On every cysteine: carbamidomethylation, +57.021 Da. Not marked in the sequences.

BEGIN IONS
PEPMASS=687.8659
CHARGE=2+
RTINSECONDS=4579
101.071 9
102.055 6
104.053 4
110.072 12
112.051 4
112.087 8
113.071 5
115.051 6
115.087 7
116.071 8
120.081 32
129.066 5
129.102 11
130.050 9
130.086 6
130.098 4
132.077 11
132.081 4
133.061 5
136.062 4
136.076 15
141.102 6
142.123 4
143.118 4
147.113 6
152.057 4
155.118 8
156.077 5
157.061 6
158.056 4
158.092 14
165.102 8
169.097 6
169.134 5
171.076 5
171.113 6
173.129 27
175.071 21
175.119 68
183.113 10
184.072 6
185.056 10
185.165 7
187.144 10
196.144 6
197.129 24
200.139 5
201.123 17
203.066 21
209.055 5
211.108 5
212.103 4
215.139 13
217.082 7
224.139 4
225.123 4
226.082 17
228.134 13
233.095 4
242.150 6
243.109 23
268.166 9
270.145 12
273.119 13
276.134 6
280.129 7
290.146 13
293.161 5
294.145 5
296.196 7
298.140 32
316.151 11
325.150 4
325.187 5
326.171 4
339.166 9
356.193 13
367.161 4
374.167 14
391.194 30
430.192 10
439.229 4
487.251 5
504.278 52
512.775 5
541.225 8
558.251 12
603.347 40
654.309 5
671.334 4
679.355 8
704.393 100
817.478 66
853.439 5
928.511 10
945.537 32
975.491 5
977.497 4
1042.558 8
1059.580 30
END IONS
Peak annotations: y1 = 175.119; y2 = 290.146; y3 = 391.194; y4 = 504.278; y5 = 603.347; y6 = 704.393; y7 = 817.478; y8 = 945.537; y9 = 1059.580; b2 = 203.066; b3 = 316.151; b4 = 430.192; b5 = 558.251; b6 = 671.334; y1-NH3 = 158.092; y2-NH3 = 273.119; y3-NH3 = 374.167; y4-NH3 = 487.251; y8-NH3 = 928.511; y9-NH3 = 1042.558; b2-H2O = 185.056; b3-H2O = 298.140; b5-NH3 = 541.225; b6-NH3 = 654.309; b8-H2O = 853.439; a2 = 175.071; prec-NH3²⁺ = 679.355; internal-SL-CO = 173.129; internal-SL-H2O = 183.113; internal-LT-CO = 187.144; internal-LT-H2O = 197.129; internal-LN-CO = 200.139; internal-SL = 201.123; internal-LT = 215.139; internal-TD = 217.082; internal-LN = 228.134; internal-QL = 242.150; internal-NQ = 243.109; internal-LNQ = 356.193; imm(Q) = 101.071; imm(R-NH3) = 112.087
Match: DSLNQLTVLTDR (near certain, 99%)
Mass error: +1.6 ppm
Explained intensity: 68%
Bonds covered: 10 of 11
Taxon: Brugia malayi
Precursor neutral mass: 1373.717 Da

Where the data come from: Organism(s): Brugia malayi. Conditions of this sample: material: microfilariae; time: microfilariae; treatment: PNGase F deglycosylation in 18O water; extract: total tryptic peptides (no enrichment). The proteins underwent trypsin digestion. Mass spectrometer Q Exactive, fragmentation HCD.